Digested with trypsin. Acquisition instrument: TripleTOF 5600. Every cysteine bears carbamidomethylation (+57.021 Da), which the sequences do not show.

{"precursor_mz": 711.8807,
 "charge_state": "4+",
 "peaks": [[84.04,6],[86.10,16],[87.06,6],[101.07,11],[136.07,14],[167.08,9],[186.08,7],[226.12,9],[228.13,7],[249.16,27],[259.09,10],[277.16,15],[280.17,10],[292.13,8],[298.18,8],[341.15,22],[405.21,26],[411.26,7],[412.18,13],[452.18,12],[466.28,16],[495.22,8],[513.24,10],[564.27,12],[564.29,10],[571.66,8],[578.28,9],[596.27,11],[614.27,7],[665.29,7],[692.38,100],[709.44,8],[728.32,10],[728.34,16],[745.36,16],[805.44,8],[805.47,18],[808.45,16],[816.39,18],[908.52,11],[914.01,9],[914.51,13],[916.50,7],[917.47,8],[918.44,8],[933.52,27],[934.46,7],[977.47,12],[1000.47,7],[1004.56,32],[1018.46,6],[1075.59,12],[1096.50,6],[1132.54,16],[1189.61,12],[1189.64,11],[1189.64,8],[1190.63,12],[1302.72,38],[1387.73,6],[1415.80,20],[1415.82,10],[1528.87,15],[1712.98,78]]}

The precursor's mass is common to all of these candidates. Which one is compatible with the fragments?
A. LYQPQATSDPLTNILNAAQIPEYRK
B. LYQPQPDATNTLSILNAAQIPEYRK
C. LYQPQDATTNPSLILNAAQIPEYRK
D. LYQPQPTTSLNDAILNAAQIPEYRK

C (LYQPQDATTNPSLILNAAQIPEYRK). b and y ions matched to peaks: 11 for A, 12 for B, 19 for C and 11 for D.

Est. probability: 99%
Interpreted peaks:
466.28 → y3+
692.38 → y5+
805.47 → y6+
933.52 → y7+
1004.56 → y8+
1075.59 → y9+
1189.64 → y10+
1302.72 → y11+
1415.80 → y12+
1528.87 → y13+
808.45 → y14++
1712.98 → y15+
571.66 → y15+++
914.01 → y16++
277.16 → b2+
405.21 → b3+
745.36 → b6+
816.39 → b7+
1132.54 → b10+
916.50 → y7-NH3+
728.32 → b6-NH3+
1000.47 → b9-H2O+
249.16 → a2+
226.12 → QP internal
280.17 → PSL-H2O internal
292.13 → YQ internal
298.18 → PSL internal
341.15 → PQD internal
411.26 → PSLI internal
86.10 → L/I immonium
87.06 → N immonium
101.07 → Q immonium
136.07 → Y immonium
914.51 → y16++ isotope
1190.63 → y10+ isotope